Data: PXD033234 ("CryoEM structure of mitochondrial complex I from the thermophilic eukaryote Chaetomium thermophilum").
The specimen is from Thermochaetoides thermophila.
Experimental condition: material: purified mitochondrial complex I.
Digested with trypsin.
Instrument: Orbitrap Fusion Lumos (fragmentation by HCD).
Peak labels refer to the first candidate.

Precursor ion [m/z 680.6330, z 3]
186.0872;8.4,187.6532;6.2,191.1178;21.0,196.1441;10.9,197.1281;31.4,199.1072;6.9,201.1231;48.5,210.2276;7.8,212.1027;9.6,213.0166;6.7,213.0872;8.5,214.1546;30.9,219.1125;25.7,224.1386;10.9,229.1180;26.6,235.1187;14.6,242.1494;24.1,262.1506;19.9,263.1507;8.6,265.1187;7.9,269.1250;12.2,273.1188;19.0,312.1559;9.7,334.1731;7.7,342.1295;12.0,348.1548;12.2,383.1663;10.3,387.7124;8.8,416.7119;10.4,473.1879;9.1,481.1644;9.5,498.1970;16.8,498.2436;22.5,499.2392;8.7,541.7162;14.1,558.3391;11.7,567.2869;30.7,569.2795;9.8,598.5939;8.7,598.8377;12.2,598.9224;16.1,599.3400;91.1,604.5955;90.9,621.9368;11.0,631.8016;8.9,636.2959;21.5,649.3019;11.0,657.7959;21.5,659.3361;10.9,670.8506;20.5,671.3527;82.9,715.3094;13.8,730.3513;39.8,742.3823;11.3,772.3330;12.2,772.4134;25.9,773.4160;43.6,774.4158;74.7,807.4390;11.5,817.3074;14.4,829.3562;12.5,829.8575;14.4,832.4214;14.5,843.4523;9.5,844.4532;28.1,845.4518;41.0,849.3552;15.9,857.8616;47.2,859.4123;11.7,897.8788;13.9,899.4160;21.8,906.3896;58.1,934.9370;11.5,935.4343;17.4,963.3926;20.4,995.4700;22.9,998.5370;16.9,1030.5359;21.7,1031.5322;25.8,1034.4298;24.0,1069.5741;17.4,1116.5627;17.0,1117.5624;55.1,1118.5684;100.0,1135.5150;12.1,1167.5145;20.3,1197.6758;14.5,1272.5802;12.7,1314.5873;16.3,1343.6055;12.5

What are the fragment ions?
y5	567.2869
y6	730.3513
y8	995.4700
y8^2+	498.2436
y10	1167.5145
y11	1314.5873
y11^2+	657.7959
y12^2+	715.3094
y13^2+	772.3330
y14^2+	829.3562
y15^2+	857.8616
y16^2+	906.3896
y16^3+	604.5955
b2	229.1180
y15-17^2+	849.3552
y16-17^2+	897.8788
a2	201.1231
int. PGN	269.1250
int. PGNN	383.1663
int. PGNND	498.1970
y14^2+ iso1	829.8575

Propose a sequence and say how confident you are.
VEPGNNDFGDHQYGSFTR
Match confidence: firm
Likely co-fragmented peptide: VAAPDEIAHDTSPVTSESGR/3 at m/z 680.33, with b3 242.1494, y6 636.2959, y11 1135.5150, y12 1272.5802